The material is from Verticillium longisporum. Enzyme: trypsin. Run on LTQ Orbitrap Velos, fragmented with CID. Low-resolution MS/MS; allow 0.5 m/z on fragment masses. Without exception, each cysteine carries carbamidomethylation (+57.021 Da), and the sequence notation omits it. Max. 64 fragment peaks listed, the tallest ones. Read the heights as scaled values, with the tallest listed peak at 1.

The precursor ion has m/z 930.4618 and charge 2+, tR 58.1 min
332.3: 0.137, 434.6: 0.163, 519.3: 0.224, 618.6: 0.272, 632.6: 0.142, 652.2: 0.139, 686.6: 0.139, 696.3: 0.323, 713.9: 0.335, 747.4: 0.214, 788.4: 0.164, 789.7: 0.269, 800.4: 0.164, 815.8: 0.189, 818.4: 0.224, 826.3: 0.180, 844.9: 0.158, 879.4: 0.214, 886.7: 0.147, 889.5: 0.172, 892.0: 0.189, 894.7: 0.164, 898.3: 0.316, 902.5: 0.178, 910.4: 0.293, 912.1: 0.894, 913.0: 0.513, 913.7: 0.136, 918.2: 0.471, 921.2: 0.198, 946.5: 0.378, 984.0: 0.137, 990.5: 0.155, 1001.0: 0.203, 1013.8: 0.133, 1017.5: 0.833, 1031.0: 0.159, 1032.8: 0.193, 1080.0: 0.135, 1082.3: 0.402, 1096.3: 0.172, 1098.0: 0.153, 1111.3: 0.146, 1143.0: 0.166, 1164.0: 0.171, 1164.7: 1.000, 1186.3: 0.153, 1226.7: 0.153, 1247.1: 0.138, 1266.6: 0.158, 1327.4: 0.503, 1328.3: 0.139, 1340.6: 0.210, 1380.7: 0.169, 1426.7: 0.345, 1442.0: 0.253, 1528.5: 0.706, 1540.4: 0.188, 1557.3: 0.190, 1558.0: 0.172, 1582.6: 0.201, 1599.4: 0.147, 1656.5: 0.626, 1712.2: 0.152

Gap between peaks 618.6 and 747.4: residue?
A residue mass of 129.0, that of glutamate (E), matches the observed gap of 128.8.

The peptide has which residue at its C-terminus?
Residue: lysine (K).

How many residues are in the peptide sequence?
17 amino acid residues.

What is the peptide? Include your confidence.
M[Oxidation]LASNYFAQAEALMVGK
Assignment confidence: 90%

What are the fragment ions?
332.3 b3
618.6 y6
696.3 b6
747.4 y7
800.4 y15++ or y8-H2O
818.4 y8
826.3 b7-NH3
946.5 y9
1017.5 y10
1164.7 y11
1327.4 y12
1328.3 y12 isotope
1426.7 b13
1528.5 y14
1582.6 y15-NH3
1656.5 b15